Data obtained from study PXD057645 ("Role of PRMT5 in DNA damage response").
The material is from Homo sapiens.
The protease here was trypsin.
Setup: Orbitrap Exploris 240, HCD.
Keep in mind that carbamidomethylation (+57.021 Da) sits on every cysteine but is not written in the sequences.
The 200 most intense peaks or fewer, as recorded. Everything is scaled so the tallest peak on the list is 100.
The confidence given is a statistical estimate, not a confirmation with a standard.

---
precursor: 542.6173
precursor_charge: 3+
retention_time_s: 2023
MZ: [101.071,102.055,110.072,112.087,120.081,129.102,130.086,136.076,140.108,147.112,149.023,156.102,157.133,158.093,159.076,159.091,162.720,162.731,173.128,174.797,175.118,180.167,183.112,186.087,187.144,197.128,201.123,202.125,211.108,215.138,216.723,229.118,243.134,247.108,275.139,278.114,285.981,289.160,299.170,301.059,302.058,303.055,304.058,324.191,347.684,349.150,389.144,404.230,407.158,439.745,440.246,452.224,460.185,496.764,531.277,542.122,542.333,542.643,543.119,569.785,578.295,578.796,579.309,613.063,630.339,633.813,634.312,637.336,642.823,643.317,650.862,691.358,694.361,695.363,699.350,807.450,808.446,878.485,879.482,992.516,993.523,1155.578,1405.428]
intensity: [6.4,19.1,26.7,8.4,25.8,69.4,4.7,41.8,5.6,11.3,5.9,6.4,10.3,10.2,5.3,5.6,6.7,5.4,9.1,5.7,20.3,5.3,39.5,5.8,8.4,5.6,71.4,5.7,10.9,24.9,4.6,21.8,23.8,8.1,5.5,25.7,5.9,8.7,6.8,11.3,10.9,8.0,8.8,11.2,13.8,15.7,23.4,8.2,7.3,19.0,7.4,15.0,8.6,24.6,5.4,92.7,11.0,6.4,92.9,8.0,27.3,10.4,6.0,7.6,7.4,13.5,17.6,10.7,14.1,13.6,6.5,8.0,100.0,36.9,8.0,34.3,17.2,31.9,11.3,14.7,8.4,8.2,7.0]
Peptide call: EVLEYNAIGGKYNR
Confidence in the match: fairly high
Formula: C72H112N20O23
Calculated monoisotopic mass: 1624.8209 Da
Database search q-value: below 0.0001
Taxon: Homo sapiens
Observed mass: 1624.830 Da
Fragment assignments: y1 175.118, y2 289.160, y3 452.224, y5 637.336, y6 694.361, y6^2 347.684, y7 807.450, y7^2 404.230, y8 878.485, y8^2 439.745, y9 992.516, y9^2 496.764, y10 1155.578, y10^2 578.295, y11^2 642.823, y12^2 699.350, b2 229.118, b5 634.312, y1-NH3 158.093, y10-NH3^2 569.785, y11-H2O^2 633.813, b2-H2O 211.108, b3-H2O 324.191, a1 102.055, a2 201.123, NA internal 186.087, LE-CO internal 215.138, LE internal 243.134, YN internal 278.114, NAI internal 299.170, YNA internal 349.150, EYN-H2O internal 389.144, EYN internal 407.158, Imm-R-NH3 112.087, Imm-Y 136.076, a2+i 202.125, y8^2+i 440.246, y10^2+i 578.796, y6+i 695.363, y8+i 879.482, y9+i 993.523